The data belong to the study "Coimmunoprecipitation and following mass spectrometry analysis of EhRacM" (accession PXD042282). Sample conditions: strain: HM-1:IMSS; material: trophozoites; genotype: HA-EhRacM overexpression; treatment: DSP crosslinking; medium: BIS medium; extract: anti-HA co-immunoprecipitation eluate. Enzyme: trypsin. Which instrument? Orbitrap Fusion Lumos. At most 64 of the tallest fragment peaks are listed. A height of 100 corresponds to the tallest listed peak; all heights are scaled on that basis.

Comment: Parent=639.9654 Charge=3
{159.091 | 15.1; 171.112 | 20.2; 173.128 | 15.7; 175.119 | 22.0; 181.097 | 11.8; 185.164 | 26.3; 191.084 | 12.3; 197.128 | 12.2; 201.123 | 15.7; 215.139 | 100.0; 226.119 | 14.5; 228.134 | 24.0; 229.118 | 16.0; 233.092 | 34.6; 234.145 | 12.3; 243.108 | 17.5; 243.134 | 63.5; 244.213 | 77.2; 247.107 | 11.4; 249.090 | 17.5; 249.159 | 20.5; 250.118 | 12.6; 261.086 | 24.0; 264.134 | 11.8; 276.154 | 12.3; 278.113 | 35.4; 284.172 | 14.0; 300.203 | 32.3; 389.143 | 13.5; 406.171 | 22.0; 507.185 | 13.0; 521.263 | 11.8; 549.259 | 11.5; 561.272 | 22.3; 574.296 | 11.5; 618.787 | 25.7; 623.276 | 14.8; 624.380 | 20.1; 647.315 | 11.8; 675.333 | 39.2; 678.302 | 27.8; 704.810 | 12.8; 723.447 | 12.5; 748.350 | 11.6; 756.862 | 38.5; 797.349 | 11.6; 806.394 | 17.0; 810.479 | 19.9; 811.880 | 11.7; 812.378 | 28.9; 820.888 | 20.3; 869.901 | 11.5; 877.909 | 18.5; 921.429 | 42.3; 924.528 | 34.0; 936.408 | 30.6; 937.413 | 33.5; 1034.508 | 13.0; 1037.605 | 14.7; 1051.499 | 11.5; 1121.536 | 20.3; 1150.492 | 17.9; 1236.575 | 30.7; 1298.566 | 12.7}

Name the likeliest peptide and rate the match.
YNQYLDSIDKENNSSK - near certain

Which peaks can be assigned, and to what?
234.145  y2+
250.118  a2+
261.086  b2-NH3+
278.113  b2+
389.143  b3-NH3+
406.171  b3+
549.259  y5+
561.272  y10++
618.787  y11++
675.333  y12++
678.302  y6+
748.350  y13-NH3++
756.862  y13++
797.349  b6+
806.394  y7+
811.880  y14-H2O++
812.378  y14-NH3++
820.888  y14++
877.909  y15++
921.429  y8+
1034.508  y9+
1121.536  y10+
1236.575  y11+

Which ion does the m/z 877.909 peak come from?
Peak at m/z 877.909, assigned y15++: the last 15 residues (NQYLDSIDKENNSSK), charge 2+.